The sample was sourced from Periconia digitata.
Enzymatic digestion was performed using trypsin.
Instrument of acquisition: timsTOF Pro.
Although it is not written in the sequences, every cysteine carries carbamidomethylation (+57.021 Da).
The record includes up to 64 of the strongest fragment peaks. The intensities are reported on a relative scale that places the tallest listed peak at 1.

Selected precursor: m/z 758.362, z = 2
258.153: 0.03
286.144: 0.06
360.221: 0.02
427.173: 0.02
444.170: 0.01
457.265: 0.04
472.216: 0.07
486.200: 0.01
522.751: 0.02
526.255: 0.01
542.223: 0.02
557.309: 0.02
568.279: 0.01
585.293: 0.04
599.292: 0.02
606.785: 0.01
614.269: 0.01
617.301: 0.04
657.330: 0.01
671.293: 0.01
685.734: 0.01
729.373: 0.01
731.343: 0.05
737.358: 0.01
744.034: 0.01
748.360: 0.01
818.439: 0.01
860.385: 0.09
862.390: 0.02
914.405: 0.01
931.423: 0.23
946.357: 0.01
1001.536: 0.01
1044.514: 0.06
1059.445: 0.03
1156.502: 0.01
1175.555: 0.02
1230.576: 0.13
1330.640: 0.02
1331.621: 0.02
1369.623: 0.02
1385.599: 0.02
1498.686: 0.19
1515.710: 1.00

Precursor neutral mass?
Mass (neutral) 1514.709 Da, computed as (m/z − 1.00728) × 2.

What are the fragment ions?
360.221: y3, 617.301: y5, 731.343: y6, 860.385: y7, 931.423: y8, 1044.514: y9, 522.751: y9²⁺, 1230.576: y11, 472.216: b4, 585.293: b5, 1059.445: b9, 1156.502: b10, 1369.623: b12, 914.405: y8-NH3, 606.785: y11-H2O²⁺, 258.153: a2, 1515.710: precursor

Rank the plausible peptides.
1. WVGEIAENCPNVK (prob. 99%)

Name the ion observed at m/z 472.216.
The identity of the m/z 472.216 peak is b4: the first 4 residues (WVGE), charge 1+.

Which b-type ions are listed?
b4, b5, b9, b10 and b12.